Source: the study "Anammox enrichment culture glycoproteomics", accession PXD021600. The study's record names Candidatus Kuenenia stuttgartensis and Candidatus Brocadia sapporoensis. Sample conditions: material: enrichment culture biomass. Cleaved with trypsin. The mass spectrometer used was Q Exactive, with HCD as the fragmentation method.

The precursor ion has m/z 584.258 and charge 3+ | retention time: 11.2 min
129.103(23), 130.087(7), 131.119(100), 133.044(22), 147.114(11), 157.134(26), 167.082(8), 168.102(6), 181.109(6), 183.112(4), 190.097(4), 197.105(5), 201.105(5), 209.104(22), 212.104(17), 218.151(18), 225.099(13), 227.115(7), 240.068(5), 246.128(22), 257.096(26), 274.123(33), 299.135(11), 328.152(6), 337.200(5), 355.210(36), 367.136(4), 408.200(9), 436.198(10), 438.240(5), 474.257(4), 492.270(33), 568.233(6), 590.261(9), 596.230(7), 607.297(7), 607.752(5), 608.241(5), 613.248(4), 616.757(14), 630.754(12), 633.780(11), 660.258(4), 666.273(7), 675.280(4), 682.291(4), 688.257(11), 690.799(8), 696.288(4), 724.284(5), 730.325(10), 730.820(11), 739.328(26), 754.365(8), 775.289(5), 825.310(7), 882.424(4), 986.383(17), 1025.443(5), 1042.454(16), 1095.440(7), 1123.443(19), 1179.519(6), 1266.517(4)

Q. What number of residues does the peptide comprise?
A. Length: 14 residues.

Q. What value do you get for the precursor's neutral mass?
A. By the relation M = (m/z − 1.00728) × 3, M is 1749.752 Da.

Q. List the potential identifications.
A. IC(cam)PNSHC(cam)QFDHHAK (0.99)

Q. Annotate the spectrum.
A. y1-H2O (129.103), y1-NH3 (130.087), C(cam) immonium (133.044), y1 (147.114), y2 (218.151), a2 (246.128), b2 (274.123), internal PNS (299.135), y3-H2O (337.200), y3 (355.210), internal PNSH (436.198), y4-H2O (474.257), y4 (492.270), y9++ (590.261), internal PNSHC(cam) (596.230), y5 (607.297), y10++ (633.780), y11-NH3++ (682.291), y11++ (690.799), internal PNSHC(cam)Q (724.284), y12-H2O++ (730.325), y12-NH3++ (730.820), y12++ (739.328), y6 (754.365), y7 (882.424), y8 (1042.454), y9 (1179.519)

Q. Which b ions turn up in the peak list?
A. b2.

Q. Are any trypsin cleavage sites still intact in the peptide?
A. It has none.

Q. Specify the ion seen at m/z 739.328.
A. Ion: y12++. m/z: 739.328. Corresponds to the last 12 residues (PNSHCQFDHHAK), charge 2+.

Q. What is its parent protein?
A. DZANK-type domain-containing protein (KsCSTR_06580, Q1PZT3, Kuenenia stuttgartiensis), residues 13 to 26.